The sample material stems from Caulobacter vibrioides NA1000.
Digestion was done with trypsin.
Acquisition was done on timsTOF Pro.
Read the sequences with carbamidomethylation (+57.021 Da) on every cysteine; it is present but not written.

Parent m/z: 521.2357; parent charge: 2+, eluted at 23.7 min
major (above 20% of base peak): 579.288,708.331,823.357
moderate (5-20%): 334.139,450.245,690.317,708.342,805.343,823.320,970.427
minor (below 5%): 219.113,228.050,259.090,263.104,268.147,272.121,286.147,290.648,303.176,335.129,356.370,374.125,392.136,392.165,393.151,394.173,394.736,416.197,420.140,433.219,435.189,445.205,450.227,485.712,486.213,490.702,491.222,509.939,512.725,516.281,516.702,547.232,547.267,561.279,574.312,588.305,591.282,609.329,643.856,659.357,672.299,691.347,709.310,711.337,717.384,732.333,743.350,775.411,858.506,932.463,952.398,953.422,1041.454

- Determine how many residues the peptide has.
  8 residues in total.

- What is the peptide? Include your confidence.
  AFDEEFQR (prob. 0.99)

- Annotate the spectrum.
  823.357 = y6, 708.331 = y5, 579.288 = y4, 450.245 = y3, 970.427 = y7, 805.343 = y6-H2O, 334.139 = b3, 690.317 = y5-H2O, 433.219 = y3-NH3, 303.176 = y2, 561.279 = y4-H2O, 263.104 = internal FD, 219.113 = b2, 286.147 = y2-NH3, 485.712 = y7 2+, 512.725 = precursor-NH3 2+, 259.090 = internal EE

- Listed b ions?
  b2 and b3.